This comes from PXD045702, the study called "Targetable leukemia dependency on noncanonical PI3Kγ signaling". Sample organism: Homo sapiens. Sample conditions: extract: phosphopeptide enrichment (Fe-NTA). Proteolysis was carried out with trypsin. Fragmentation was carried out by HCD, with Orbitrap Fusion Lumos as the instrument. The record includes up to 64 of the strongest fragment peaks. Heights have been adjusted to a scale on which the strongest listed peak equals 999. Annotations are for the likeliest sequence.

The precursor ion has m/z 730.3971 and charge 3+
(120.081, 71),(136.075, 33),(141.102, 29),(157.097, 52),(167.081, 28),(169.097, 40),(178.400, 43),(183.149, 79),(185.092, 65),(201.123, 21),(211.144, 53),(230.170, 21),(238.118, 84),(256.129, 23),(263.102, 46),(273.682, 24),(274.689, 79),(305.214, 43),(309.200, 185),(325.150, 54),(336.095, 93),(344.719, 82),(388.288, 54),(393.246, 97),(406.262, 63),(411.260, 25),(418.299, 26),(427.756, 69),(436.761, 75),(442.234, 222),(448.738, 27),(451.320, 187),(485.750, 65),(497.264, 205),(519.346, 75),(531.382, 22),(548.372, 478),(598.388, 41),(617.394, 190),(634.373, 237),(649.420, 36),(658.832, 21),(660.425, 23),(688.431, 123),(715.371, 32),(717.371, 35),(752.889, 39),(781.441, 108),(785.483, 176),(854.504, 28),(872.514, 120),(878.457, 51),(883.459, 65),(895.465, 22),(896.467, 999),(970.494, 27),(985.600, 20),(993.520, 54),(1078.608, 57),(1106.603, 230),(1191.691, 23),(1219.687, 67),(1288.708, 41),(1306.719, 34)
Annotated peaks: 451.32 is y1 +K(tmtpro), 548.37 is y2 +P, 274.69 is y2 2+, 715.37 is y3 +S(ph), 883.46 is y5 +PA, 442.23 is y5 2+, 970.49 is y6 +S, 485.75 is y6 2+, 406.26 is b1 +(tmtpro)-T, 519.35 is b2 +L, 634.37 is b3 +D, 781.44 is b4 +F, 896.47 is b5 +D, 993.52 is b6 +P, 1106.60 is b7 +L, 1219.69 is b8 +L, 1306.72 is b9 +S, 617.39 is y3-H3PO4, 309.20 is y3-H3PO4 2+, 688.43 is y4-H3PO4, 344.72 is y4-H3PO4 2+, 785.48 is y5-H3PO4, 393.25 is y5-H3PO4 2+, 872.51 is y6-H3PO4, 436.76 is y6-H3PO4 2+, 985.60 is y7-H3PO4, 878.46 is b5-H2O, 1288.71 is b9-H2O, 1078.61 is a7, 1191.69 is a8, 141.10 is int(PA-CO), 157.10 is int(SP-CO), 167.08 is int(SP-H2O), 169.10 is int(PA), 183.15 is int(PL-CO), 185.09 is int(SP), 201.12 is int(LS), 211.14 is int(PL), 238.12 is int(SPA-H2O), 256.13 is int(SPA), 263.10 is int(DF), 336.10 is int(PAS(ph)), 411.26 is int(PLLS), 120.08 is imm F, 305.21 is whole tag
Interpretation: (tmtpro)-TLDFDPLLSPAS(ph)PK(tmtpro) 0.99
PTMs: a TMTpro tag on the N-terminus, phosphorylation on S12 and a TMTpro tag on K14 | Chemical formula: C85[13C]14H160N17[15N]4O31P | Theoretical neutral mass: 2188.1678 Da | Matched intensity: 86% | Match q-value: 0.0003 | From protein: Akirin-2 (AKIRIN2, Q53H80) | Position in protein: 10-23 | Organism: Homo sapiens | Precursor neutral mass: 2188.169 Da